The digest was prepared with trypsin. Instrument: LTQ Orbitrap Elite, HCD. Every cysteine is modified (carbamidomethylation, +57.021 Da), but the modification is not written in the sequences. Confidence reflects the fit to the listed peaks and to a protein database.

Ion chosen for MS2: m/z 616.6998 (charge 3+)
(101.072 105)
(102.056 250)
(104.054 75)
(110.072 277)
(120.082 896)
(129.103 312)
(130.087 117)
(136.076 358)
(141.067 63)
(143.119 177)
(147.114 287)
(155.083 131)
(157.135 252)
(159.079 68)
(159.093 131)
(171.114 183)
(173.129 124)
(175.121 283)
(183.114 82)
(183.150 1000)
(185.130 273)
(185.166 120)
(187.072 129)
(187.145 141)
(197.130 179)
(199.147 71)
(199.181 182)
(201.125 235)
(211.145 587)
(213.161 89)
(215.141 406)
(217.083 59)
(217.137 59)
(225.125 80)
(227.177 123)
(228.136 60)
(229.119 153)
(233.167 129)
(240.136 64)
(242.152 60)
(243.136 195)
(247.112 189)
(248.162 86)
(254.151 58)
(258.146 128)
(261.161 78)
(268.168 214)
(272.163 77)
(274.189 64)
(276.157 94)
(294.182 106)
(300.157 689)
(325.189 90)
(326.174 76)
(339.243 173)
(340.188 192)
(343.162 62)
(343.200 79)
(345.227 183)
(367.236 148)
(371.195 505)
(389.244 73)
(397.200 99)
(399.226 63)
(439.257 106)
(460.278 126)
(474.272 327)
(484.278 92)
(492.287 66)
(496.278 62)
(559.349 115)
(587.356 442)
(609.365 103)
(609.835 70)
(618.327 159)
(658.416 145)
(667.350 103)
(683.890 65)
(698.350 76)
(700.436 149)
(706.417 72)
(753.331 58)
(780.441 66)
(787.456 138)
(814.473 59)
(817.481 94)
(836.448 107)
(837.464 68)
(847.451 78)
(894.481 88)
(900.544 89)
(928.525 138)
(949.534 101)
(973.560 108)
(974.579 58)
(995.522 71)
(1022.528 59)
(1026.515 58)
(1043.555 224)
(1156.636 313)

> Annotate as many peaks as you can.
147.114: y1 +K; 276.157: y2 +E; 389.244: y3 +I; 460.278: y4 +A; 559.349: y5 +V; 658.416: y6 +V; 787.456: y7 +E; 900.544: y8 +I; 243.136: b2 +EL; 340.188: b3 +P; 609.365: b6 +LGV; 706.417: b7 +P; 129.103: y1-H2O; 130.087: y1-NH3; 258.146: y2-H2O; 225.125: b2-H2O; 492.287: b5-H2O; 102.056: a1; 215.141: a2

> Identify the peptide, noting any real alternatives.
ELPLGVPLEIEVVAIEK (0.99)